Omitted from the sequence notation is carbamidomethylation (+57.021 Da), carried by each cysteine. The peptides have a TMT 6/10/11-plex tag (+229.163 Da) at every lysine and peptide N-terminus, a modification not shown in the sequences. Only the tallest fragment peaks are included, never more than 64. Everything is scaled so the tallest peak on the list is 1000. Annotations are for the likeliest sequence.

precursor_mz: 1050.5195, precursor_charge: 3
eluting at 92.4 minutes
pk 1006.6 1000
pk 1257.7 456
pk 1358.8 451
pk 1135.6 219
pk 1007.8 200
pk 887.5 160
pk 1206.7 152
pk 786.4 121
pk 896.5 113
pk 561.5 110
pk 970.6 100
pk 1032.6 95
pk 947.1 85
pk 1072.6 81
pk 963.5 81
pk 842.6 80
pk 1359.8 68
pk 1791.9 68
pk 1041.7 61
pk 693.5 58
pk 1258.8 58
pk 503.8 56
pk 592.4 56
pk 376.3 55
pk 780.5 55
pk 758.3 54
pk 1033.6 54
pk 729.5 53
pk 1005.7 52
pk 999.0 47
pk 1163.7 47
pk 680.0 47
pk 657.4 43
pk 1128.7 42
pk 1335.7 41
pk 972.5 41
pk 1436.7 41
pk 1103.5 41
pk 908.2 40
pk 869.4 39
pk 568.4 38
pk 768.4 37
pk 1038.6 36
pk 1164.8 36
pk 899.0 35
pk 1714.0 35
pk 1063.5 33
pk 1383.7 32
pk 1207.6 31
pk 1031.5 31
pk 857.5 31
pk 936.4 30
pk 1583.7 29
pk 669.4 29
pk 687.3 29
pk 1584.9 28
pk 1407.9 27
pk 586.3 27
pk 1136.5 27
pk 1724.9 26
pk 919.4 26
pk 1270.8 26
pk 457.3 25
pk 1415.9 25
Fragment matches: y1 = 376.3, y7²⁺ = 503.8, b3 = 561.5, y8²⁺ = 568.4, y3 = 592.4, y4 = 693.5, b5 = 729.5, y5 = 780.5, b6 = 842.6, b14²⁺ = 857.5, y14-H2O²⁺ = 887.5, y14²⁺ = 896.5, b15-H2O²⁺ = 899.0, b15²⁺ = 908.2, y15²⁺ = 947.1, b16-H2O²⁺ = 963.5, b7 = 970.6, b16²⁺ = 972.5, y7 = 1006.6, y7 iso1 = 1007.8, b8 = 1041.7, b18²⁺ = 1072.6, b9 = 1128.7, y8 = 1135.6, y8 iso1 = 1136.5, y9 = 1206.7, y9 iso1 = 1207.6, b10 = 1257.7, b10 iso1 = 1258.8, b22-H2O²⁺ = 1270.8, y10 = 1335.7, b11 = 1358.8, b11 iso1 = 1359.8, y11 = 1436.7, b14 = 1714.0, y14 = 1791.9
Match: APYPALQASETPEETEAEPESTSEK - 0.99
Mods: only the fixed ones; Formula: C130[13C]8H215N29[15N]2O52; Calculated monoisotopic mass: 3148.5341 Da; Matched intensity: 79%; Cleavages seen: 17 of 24; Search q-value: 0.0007; Stretches of unproven order: A1-Y3, P4-A5, P12-E14, P19-E20, S23-E24

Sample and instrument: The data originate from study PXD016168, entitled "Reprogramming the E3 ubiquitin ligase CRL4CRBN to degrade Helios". The sample analysed here came from Homo sapiens. Sample conditions: run type: fraction series; strain: Jurkat; material: cells; health: T-cell acute lymphoblastic leukemia cell line; time: 4 hours; tmt channels: vehicle (DMSO) x3, ALV1 1 µM, ALV2 1 µM; fraction: 16. Proteolysis: trypsin. The instrument was Orbitrap Fusion Lumos, and the fragmentation method was CID. MS2 resolution: low (0.5 m/z tolerance).